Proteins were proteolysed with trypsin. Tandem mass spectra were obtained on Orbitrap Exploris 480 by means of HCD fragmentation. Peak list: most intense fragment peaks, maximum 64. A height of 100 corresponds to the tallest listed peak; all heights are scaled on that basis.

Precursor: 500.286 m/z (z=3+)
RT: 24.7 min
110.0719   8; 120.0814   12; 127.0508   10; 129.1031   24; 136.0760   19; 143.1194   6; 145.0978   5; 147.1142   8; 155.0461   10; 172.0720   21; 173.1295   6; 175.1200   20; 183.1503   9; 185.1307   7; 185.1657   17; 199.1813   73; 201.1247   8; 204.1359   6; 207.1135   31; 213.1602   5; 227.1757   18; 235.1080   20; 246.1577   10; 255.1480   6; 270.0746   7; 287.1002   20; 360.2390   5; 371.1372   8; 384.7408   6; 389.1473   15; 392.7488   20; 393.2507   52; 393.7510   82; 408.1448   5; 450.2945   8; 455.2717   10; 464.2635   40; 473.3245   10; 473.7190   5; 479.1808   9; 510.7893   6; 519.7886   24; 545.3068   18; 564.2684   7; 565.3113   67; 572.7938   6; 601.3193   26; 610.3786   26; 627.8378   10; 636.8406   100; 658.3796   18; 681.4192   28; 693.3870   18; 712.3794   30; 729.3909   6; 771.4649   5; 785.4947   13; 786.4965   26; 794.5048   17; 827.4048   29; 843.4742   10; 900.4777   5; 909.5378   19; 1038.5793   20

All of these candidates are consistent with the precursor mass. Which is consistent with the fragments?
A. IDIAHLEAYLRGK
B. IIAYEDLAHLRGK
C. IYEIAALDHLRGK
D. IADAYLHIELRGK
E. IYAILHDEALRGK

B, that is, IIAYEDLAHLRGK. Per candidate, the matched b and y ions number 5 for A, 15 for B, 8 for C, 6 for D and 7 for E.

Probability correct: 0.99
Annotated peaks: 110.0719 [H immonium] | 129.1031 [y1-H2O] | 136.0760 [Y immonium] | 147.1142 [y1] | 199.1813 [a2] | 204.1359 [y2] | 227.1757 [b2] | 360.2390 [y3] | 408.1448 [int(YED)] | 455.2717 [y8++] | 473.3245 [y4] | 479.1808 [int(AYED)] | 510.7893 [y9-H2O++] | 519.7886 [y9++] | 601.3193 [y10++] | 610.3786 [y5] | 627.8378 [y11-H2O++] | 636.8406 [y11++] | 681.4192 [y6] | 693.3870 [y12++] | 794.5048 [y7] | 909.5378 [y8] | 1038.5793 [y9]
Likely also present: GNDFTAFAR/2 at m/z 499.74, with 172.0720 [b2] | 175.1200 [y1] | 246.1577 [y2] | 287.1002 [b3] | 464.2635 [y4] | 565.3113 [y5] | 712.3794 [y6]